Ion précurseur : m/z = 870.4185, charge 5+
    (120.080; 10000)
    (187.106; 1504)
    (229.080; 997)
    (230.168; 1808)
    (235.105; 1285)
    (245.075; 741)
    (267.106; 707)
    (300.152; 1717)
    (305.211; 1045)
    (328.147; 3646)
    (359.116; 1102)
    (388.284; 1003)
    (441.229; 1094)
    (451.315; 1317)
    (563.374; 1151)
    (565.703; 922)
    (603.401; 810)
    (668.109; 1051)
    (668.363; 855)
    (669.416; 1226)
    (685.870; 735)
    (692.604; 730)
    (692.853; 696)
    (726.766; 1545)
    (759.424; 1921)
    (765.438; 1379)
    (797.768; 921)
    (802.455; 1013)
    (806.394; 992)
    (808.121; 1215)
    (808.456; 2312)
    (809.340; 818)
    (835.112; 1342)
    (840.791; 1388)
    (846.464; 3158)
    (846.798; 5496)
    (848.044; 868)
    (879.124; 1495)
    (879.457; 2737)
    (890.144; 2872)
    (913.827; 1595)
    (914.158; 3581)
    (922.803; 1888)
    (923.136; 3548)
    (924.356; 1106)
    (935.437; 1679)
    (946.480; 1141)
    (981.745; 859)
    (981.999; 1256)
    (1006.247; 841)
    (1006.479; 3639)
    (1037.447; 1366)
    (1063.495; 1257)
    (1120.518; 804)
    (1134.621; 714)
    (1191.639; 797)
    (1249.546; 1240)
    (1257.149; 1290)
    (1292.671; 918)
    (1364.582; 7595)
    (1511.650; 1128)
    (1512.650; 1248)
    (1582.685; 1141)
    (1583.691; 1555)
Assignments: 451.315 is y1+ | 563.374 is y4++ | 848.044 is y6++ | 565.703 is y6+++ | 603.401 is y7+++ | 759.424 is y11+++ | 797.768 is y12+++ | 879.124 is y14+++ | 922.803 is y15+++ | 946.480 is y16+++ | 229.080 is b2+ | 328.147 is b3+ | 441.229 is b4+ | 806.394 is b7+ | 935.437 is b8+ | 1006.479 is b9+ | 1063.495 is b10+ | 1120.518 is b11+ | 1249.546 is b12+ | 1364.582 is b13+ | 1511.650 is b14+ | 1582.685 is b15+ | 300.152 is a3+ | 245.075 is int(ED) | 267.106 is int(HE) | 359.116 is int(GGED) | 120.080 is F immonium | 305.211 is cleaved tag | 879.457 is y14+++ 13C | 923.136 is y15+++ 13C | 1512.650 is b14+ 13C | 1583.691 is b15+ 13C
Sequence: [Acetyl]-ADVLDLHEAGGEDFAMDEDGDES[Phospho]IHK[TMTpro]LK[TMTpro]EK[TMTpro], 0.99
Modified residues: acetylation on the N-terminus, phosphorylation on S23, a TMTpro tag on K26, a TMTpro tag on K28 and a TMTpro tag on K30
Elemental formula: C166[13C]21H295N40[15N]6O67PS
Precursor mass error: -11.8 ppm
Intensity explained: 57%
Bonds covered: 19 of 29
Order not shown by the fragments: A1-D2, D5-H7, D17-E18, G20-S23, H25-K26, L27-E29

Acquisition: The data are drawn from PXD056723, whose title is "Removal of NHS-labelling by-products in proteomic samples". Organisms in this study: Homo sapiens and Bos taurus. Experimental condition: strain: Expi293; material: cell line tryptic peptides; treatment: pooled quench conditions; extract: phosphopeptide enriched (Zr IMAC); pooled channels: Tris, hydroxylamine, methylamine quench. The peptides result from digestion with trypsin. Mass spectrometer: Orbitrap Ascend. Fragmentation method: HCD.